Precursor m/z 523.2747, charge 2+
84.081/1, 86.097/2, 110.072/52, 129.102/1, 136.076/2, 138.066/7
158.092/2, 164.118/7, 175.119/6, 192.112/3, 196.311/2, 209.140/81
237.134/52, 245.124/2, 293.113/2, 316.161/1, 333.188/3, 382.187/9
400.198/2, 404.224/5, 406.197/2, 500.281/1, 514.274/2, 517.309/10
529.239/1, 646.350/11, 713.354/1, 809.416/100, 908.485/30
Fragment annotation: 175.119 y_1 +R; 333.188 y_3 +AS; 404.224 y_4 +A; 517.309 y_5 +L; 646.350 y_6 +E; 809.416 y_7 +Y; 908.485 y_8 +V; 237.134 b_2 +HV; 400.198 b_3 +Y; 529.239 b_4 +E; 713.354 b_6 +LA; 158.092 y_1-NH3; 245.124 y_2-NH3; 316.161 y_3-NH3; 500.281 y_5-NH3; 382.187 b_3-H2O; 209.140 a_2; 514.274 prec-H2O^2+; 293.113 int YE; 406.197 int YEL; 86.097 imm. L/I; 110.072 imm. H; 136.076 imm. Y
Rank 1: HVYELAASR
Posterior probability: 99%
Modified residues: none
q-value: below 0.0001
Protein: Carnitine O-acetyltransferase, mitochondrial (SMACR_01845, A0A8S9A5W8)
Observed mass: 1044.535 Da

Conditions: Derived from Sordaria macrospora. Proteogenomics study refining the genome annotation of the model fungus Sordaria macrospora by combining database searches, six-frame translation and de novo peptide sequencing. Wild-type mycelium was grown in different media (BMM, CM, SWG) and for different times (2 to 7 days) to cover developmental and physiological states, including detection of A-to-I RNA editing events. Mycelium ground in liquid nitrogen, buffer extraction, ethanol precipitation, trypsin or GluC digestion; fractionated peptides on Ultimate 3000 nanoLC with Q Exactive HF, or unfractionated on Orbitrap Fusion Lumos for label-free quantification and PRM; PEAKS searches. Experimental condition: strain: R19027 (wild type); genotype: wild type; genome: PRJNA391581; material: mycelium; time: 7 days; medium: BMM liquid medium; method: trypsin digestion, pH 8. Cleaved with trypsin.